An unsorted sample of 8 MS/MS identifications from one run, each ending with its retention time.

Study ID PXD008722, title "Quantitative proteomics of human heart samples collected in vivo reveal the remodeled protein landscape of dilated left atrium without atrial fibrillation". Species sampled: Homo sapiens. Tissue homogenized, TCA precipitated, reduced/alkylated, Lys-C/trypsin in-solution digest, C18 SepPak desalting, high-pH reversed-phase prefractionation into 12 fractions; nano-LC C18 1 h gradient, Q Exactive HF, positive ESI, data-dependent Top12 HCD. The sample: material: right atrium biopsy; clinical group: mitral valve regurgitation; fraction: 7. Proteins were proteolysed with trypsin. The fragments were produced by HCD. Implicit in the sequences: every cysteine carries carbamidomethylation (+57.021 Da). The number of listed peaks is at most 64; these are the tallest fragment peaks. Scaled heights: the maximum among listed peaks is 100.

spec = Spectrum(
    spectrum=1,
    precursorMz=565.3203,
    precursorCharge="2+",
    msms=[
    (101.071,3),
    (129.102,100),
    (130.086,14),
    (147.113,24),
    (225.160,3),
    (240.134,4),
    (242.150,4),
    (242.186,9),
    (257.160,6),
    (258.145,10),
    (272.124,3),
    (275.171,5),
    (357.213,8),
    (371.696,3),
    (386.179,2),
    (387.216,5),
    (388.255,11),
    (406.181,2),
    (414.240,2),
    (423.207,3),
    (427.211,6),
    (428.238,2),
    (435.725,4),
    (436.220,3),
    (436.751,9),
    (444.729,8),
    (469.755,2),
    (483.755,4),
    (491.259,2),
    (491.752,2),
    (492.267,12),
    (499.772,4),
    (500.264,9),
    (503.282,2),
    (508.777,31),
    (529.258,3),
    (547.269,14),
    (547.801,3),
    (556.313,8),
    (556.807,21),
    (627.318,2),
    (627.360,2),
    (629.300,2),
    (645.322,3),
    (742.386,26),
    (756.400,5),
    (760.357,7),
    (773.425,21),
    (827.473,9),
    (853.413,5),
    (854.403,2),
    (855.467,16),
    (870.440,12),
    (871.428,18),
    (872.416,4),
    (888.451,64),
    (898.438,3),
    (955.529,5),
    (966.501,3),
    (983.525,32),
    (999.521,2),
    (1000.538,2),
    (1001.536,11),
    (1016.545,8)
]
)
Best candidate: LKDNRDLQK (99%)
Annotated peaks:
* 129.102 = y1-H2O+
* 888.451 = y7+
* 983.525 = b8+
* 508.777 = y8++
* 742.386 = b6+
* 147.113 = y1+
* 773.425 = y6+
* 556.807 = p-NH3++
* 871.428 = y7-NH3+
* 855.467 = b7+
* 130.086 = y1-NH3+
* 870.440 = y7-H2O+
* 492.267 = b8++
* 388.255 = y3+
* 258.145 = y2-NH3+
* 500.264 = y8-NH3++
* 827.473 = a7+
* 242.186 = b2+
* 556.313 = p-H2O++
* 444.729 = y7++
* 357.213 = b3+
* 1016.545 = y8+
* 257.160 = y2-H2O+
* 275.171 = y2+
* 756.400 = y6-NH3+
* 387.216 = y6++
* 955.529 = a8+
* 499.772 = y8-H2O++
* 435.725 = y7-H2O++
* 242.150 = internal LQ
* 483.755 = b8-NH3++
* 225.160 = b2-NH3+
* 371.696 = b6++
* 101.071 = imm. Q
* 966.501 = b8-NH3+
* 436.220 = y7-NH3++
* 386.179 = internal DNR
* 428.238 = b7++
* 503.282 = y4+
* 627.360 = b5+
* 999.521 = y8-NH3+
RT: 5.6 min

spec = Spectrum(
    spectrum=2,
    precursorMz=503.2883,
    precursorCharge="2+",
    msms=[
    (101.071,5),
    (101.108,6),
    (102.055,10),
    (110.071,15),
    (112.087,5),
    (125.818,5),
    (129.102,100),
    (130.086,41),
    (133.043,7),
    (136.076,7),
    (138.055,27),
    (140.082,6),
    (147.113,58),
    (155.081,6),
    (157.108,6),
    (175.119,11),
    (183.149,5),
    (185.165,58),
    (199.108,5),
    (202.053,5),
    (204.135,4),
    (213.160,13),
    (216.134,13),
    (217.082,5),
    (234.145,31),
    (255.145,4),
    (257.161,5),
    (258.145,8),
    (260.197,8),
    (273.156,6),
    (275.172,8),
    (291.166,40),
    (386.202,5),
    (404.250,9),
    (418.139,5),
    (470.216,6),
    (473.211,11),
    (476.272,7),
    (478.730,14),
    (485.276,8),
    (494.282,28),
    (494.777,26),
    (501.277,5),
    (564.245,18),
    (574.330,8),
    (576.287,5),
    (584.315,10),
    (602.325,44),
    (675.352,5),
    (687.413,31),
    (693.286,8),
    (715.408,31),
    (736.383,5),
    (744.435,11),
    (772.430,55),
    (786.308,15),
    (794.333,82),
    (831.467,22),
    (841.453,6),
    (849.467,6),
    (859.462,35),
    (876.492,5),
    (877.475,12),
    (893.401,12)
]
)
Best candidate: RLGSSTLGSK (99%)
Annotated peaks:
* 129.102 = y1-H2O+
* 147.113 = y1+
* 772.430 = b8+
* 602.325 = b6+
* 130.086 = y1-NH3+
* 291.166 = y3+
* 859.462 = b9+
* 715.408 = b7+
* 687.413 = a7+
* 234.145 = y2+
* 494.282 = p-H2O++
* 494.777 = p-NH3++
* 831.467 = a9+
* 216.134 = y2-H2O+
* 744.435 = a8+
* 584.315 = b6-H2O+
* 404.250 = y4+
* 258.145 = internal LGS
* 574.330 = a6+
* 273.156 = y3-H2O+
* 841.453 = b9-H2O+
* 101.108 = imm. K
* 849.467 = y9+
* 736.383 = y8+
* 112.087 = imm. R-NH3
* 501.277 = b5+
Likely interfering peptide: LVTECEQK/2 at m/z 503.75, with b2+ 213.160, y2+ 275.172, y4+ 564.245, y5+ 693.286, y6+ 794.333, y7+ 893.401
RT: 9.5 min

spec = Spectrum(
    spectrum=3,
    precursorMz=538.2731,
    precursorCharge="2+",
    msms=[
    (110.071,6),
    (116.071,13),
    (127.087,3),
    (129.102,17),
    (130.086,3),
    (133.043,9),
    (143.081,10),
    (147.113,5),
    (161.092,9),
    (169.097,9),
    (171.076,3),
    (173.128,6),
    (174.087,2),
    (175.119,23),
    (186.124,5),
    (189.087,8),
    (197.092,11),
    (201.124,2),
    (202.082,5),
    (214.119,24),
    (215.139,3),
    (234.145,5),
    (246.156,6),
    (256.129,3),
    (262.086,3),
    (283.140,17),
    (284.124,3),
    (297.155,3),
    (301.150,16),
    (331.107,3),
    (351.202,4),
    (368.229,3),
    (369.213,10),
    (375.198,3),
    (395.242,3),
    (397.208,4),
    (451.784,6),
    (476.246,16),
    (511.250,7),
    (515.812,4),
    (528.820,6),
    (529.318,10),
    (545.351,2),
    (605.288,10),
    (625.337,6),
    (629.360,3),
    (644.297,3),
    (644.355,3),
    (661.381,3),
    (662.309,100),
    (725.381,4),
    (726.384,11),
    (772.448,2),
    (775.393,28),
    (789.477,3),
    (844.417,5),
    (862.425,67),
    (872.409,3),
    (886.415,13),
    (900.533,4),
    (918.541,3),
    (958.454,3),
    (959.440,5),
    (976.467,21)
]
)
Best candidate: VNSLGETAER (99%)
Annotated peaks:
* 662.309 = y6+
* 862.425 = y8+
* 775.393 = y7+
* 214.119 = b2+
* 175.119 = y1+
* 976.467 = y9+
* 283.140 = b3-H2O+
* 476.246 = y4+
* 301.150 = b3+
* 197.092 = b2-NH3+
* 605.288 = y5+
* 173.128 = internal SL-CO
* 186.124 = a2+
* 202.082 = internal NS
* 844.417 = y8-H2O+
* 959.440 = y9-NH3+
* 397.208 = b4-NH3+
* 644.297 = y6-H2O+
* 375.198 = y3+
* 284.124 = b3-NH3+
* 958.454 = y9-H2O+
* 174.087 = internal NS-CO
* 201.124 = internal SL
RT: 12.8 min

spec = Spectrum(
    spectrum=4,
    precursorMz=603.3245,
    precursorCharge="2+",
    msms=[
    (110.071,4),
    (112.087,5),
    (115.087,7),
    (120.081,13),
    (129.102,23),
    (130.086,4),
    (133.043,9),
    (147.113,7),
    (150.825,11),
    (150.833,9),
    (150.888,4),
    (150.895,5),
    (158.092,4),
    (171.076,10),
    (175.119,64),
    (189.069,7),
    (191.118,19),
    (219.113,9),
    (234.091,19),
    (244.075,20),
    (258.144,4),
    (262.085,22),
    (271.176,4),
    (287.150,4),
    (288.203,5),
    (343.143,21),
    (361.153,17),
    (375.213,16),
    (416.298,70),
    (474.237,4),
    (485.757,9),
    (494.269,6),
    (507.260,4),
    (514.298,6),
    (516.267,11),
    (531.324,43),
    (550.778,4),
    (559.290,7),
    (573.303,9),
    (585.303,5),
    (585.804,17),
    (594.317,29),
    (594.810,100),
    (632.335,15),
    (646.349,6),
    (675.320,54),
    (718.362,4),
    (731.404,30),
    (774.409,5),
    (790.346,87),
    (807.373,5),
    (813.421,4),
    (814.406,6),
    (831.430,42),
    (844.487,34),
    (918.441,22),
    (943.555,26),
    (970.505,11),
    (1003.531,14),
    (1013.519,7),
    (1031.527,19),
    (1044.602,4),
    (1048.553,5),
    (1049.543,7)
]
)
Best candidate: AFRGQDDKIR (99%)
Annotated peaks:
* 594.810 = p-NH3++
* 790.346 = b7+
* 416.298 = y3+
* 175.119 = y1+
* 675.320 = b6+
* 531.324 = y4+
* 831.430 = y7+
* 594.317 = p-H2O++
* 918.441 = b8+
* 1031.527 = b9+
* 191.118 = a2+
* 375.213 = b3+
* 1003.531 = a9+
* 120.081 = imm. F
* 970.505 = y8-NH3+
* 516.267 = b9++
* 219.113 = b2+
* 485.757 = y8-NH3++
* 559.290 = y9-NH3++
* 1013.519 = b9-H2O+
* 814.406 = y7-NH3+
* 494.269 = y8++
* 646.349 = y5+
* 514.298 = y4-NH3+
* 288.203 = y2+
* 774.409 = y6+
* 112.087 = imm. R-NH3
* 271.176 = y2-NH3+
* 507.260 = b9-H2O++
* 813.421 = y7-H2O+
* 158.092 = y1-NH3+
RT: 9.4 min

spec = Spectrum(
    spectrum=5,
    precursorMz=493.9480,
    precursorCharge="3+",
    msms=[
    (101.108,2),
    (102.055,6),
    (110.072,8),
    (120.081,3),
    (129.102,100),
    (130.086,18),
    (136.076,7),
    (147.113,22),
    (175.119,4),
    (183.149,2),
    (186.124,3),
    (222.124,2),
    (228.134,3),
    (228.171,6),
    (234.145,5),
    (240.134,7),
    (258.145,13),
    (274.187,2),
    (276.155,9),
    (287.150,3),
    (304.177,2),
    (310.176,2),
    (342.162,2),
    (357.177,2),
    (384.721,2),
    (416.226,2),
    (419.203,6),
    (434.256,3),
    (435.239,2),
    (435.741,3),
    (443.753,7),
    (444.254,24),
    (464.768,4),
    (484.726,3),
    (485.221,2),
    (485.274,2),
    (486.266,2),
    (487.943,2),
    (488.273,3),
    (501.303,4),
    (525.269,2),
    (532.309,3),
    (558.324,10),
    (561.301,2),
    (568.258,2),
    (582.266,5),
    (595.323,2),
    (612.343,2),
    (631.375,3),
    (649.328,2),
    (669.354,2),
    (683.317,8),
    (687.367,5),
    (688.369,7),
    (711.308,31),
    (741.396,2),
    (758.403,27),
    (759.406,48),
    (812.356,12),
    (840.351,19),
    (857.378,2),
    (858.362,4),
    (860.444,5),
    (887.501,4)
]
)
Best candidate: QKLQDVHVAEGKK (99%)
Annotated peaks:
* 129.102 = y1-H2O+
* 147.113 = y1+
* 130.086 = y1-NH3+
* 258.145 = y5-NH3++
* 110.072 = imm. H
* 240.134 = b2-NH3+
* 102.055 = imm. E
* 120.081 = b2-H2O++
* 631.375 = y6+
* 532.309 = y5+
* 434.256 = y8++
* 488.273 = p-NH3+++
* 487.943 = p-H2O+++
* 384.721 = y7++
* 416.226 = b7-H2O++
* 612.343 = y11++
* 595.323 = b5-H2O+
* 101.108 = imm. K
Likely interfering peptide: VKAEGPGLSK/2 at m/z 493.29, with b2+ 228.171, y2+ 234.145, b5+ 485.274, y5+ 501.303, y6+ 558.324, y7+ 687.367, y8+ 758.403
RT: 9.6 min

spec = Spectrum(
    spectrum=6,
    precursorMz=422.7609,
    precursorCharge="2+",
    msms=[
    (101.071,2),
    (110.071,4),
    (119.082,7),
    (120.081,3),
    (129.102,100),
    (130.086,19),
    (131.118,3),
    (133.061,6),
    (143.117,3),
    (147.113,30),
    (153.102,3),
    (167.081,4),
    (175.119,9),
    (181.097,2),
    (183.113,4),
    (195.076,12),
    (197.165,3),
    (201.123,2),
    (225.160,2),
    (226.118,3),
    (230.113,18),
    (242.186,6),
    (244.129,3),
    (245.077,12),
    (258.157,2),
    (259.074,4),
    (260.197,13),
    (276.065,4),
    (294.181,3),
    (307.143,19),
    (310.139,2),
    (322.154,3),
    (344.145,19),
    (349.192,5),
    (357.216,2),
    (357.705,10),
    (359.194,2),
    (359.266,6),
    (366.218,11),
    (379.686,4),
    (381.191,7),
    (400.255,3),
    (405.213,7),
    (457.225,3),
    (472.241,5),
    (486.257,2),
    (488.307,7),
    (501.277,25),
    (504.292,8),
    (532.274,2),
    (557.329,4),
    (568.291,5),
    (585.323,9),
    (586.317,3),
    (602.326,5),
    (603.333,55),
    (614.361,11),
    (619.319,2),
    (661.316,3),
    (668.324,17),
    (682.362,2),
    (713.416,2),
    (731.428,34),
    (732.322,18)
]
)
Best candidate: LKDEVLK (99%)
Annotated peaks:
* 129.102 = y1-H2O+
* 603.333 = y5+
* 731.428 = y6+
* 147.113 = y1+
* 344.145 = internal DEV
* 130.086 = y1-NH3+
* 260.197 = y2+
* 366.218 = y6++
* 357.705 = y6-NH3++
* 585.323 = b5+
* 488.307 = y4+
* 359.266 = y3+
* 242.186 = b2+
* 472.241 = internal KDEV
* 568.291 = b5-NH3+
* 557.329 = a5+
* 713.416 = y6-H2O+
* 486.257 = b4+
* 357.216 = b3+
* 225.160 = b2-NH3+
RT: 11.8 min

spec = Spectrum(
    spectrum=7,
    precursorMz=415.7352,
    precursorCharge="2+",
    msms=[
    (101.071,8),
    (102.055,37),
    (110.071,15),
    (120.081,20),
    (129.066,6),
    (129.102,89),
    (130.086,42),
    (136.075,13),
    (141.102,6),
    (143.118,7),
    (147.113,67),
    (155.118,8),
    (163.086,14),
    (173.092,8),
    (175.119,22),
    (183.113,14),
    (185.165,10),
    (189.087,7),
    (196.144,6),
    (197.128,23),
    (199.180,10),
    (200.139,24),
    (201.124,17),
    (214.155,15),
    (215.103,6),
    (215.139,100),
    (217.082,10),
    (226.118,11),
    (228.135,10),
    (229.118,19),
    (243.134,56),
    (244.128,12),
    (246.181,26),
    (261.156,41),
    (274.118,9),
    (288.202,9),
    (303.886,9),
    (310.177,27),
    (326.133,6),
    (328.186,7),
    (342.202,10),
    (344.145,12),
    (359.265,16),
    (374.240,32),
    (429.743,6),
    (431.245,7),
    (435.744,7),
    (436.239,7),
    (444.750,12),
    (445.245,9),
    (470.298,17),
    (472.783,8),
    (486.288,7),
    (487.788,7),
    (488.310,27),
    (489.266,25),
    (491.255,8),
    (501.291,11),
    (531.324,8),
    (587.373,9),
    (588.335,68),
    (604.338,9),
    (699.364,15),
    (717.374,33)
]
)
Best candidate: LEVDLNK (99%)
Annotated peaks:
* 215.139 = a2+
* 129.102 = y1-H2O+
* 588.335 = y5+
* 147.113 = y1+
* 243.134 = b2+
* 130.086 = y1-NH3+
* 261.156 = y2+
* 102.055 = imm. E
* 717.374 = y6+
* 374.240 = y3+
* 489.266 = y4+
* 200.139 = internal LN-CO
* 229.118 = internal EV
* 201.124 = internal EV-CO
* 699.364 = y6-H2O+
* 344.145 = internal EVD
* 244.128 = y2-NH3+
* 228.135 = internal LN
* 342.202 = b3+
* 328.186 = internal VDL
* 326.133 = internal EVD-H2O
* 215.103 = internal VD
RT: 22.8 min

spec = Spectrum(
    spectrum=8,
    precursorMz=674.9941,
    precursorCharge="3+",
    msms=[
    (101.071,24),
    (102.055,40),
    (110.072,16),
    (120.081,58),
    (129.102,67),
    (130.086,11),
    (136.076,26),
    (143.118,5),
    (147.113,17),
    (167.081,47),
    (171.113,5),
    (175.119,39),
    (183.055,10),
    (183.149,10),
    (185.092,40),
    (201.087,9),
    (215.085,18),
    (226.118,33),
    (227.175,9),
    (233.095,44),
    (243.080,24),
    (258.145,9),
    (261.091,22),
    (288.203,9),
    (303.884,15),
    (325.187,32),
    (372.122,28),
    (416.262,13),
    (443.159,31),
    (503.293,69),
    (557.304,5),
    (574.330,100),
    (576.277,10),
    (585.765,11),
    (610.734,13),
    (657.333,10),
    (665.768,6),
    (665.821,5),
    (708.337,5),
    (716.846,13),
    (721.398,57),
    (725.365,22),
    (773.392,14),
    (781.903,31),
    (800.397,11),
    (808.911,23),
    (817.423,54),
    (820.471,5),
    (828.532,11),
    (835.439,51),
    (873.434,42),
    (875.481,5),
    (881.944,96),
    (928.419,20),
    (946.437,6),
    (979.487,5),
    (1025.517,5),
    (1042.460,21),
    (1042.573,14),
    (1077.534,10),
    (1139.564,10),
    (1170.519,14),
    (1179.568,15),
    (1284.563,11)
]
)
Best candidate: EMEAIRTDNQNFASQLR (99%)
Annotated peaks:
* 574.330 = y5+
* 881.944 = y15++
* 503.293 = y4+
* 120.081 = imm. F
* 721.398 = y6+
* 817.423 = y14++
* 835.439 = y7+
* 233.095 = a2+
* 873.434 = y15-NH3++
* 102.055 = a1+
* 175.119 = y1+
* 781.903 = y13++
* 443.159 = b4-H2O+
* 372.122 = b3-H2O+
* 243.080 = b2-H2O+
* 101.071 = imm. Q
* 808.911 = y14-NH3++
* 725.365 = y12++
* 261.091 = b2+
* 1042.460 = b9-H2O+
* 928.419 = b8-H2O+
* 1170.519 = b10-H2O+
* 773.392 = y13-NH3++
* 416.262 = y3+
* 716.846 = y12-NH3++
* 585.765 = b10-H2O++
* 1284.563 = b11-H2O+
* 1077.534 = y9+
* 288.203 = y2+
* 201.087 = internal EA
* 946.437 = b8+
* 557.304 = y5-NH3+
RT: 34.4 min